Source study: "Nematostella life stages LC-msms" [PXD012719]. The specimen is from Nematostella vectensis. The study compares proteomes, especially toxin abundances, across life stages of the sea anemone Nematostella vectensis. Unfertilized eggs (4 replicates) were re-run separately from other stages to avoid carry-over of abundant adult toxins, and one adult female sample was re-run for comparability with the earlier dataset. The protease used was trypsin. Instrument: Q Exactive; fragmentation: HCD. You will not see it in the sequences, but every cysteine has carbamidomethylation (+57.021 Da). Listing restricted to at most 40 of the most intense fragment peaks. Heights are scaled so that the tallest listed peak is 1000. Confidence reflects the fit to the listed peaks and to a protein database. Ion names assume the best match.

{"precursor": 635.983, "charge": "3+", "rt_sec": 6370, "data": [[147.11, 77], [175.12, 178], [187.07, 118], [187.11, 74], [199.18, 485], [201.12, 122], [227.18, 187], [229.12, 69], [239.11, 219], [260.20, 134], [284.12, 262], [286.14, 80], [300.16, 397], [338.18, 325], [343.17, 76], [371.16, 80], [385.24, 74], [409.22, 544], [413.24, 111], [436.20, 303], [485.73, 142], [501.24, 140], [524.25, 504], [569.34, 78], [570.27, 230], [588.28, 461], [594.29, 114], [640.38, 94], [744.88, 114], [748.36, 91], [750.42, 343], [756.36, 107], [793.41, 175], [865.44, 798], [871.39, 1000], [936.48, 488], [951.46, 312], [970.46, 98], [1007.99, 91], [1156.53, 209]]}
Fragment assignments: y1 = 175.12, y3 = 409.22, y4 = 524.25, y6 = 750.42, y7 = 865.44, y8 = 936.48, b2 = 239.11, b3 = 338.18, b4 = 501.24, b5 = 588.28, b6++ = 343.17, b7 = 756.36, b8 = 871.39, b8++ = 436.20, b9 = 970.46, b9++ = 485.73, b11 = 1156.53, b5-H2O = 570.27, AD internal = 187.07, II-CO internal = 199.18, DI-CO internal = 201.12, II internal = 227.18, DI internal = 229.12, PAD internal = 284.12, ADV internal = 286.14, ADI internal = 300.16, SPAD internal = 371.16, ADII internal = 413.24
What it could be:
  THVYSPADVADIIDYAR 0.99
Calculated monoisotopic mass: 1904.9268 Da
Matched intensity: 85%
Bond coverage: 13 of 16
Protein match: Beta-hexosaminidase (NEMVEDRAFT_v1g237718, A7RET7)
Residues: 247-263
Protein's organism: Nematostella vectensis
Order not shown by the fragments: T1-H2, Y15-A16